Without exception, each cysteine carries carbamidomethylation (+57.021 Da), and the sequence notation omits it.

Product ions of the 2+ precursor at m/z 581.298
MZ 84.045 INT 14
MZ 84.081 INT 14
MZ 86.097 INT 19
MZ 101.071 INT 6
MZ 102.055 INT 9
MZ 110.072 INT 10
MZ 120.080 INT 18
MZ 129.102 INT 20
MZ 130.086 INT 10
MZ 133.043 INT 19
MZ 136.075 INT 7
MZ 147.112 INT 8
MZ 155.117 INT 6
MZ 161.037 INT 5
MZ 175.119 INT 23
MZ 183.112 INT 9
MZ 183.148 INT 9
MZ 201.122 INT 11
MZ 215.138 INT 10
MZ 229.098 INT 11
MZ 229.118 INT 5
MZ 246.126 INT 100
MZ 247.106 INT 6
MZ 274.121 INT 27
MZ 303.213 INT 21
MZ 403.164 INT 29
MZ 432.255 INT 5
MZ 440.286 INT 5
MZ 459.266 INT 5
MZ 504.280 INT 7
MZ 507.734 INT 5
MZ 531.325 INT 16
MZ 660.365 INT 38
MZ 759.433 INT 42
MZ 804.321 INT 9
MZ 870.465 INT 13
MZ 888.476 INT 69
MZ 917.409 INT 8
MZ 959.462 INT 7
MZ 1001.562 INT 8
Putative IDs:
1. CLEVEVEKR | confident, 99%
Formula: C48H84N14O17S
Monoisotopic mass: 1160.5860 Da
Bond coverage: 8 of 8
Stretches of unproven order: none
Peak labels: 246.126 = a2 | 888.476 = y7 | 759.433 = y6 | 660.365 = y5 | 403.164 = b3 | 274.121 = b2 | 175.119 = y1 | 303.213 = y2 | 86.097 = imm L/I | 133.043 = a1 | 531.325 = y4 | 84.081 = imm K-NH3 | 84.045 = imm E-H2O | 870.465 = y7-H2O | 201.122 = internal-EV-CO | 102.055 = imm E | 1001.562 = y8 | 229.118 = internal-EV | 432.255 = y3

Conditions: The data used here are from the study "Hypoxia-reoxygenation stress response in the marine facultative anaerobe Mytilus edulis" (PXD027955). Taxonomy: Mytilus edulis. The protein sample was treated with trypsin for digestion. MS instrument: Q Exactive.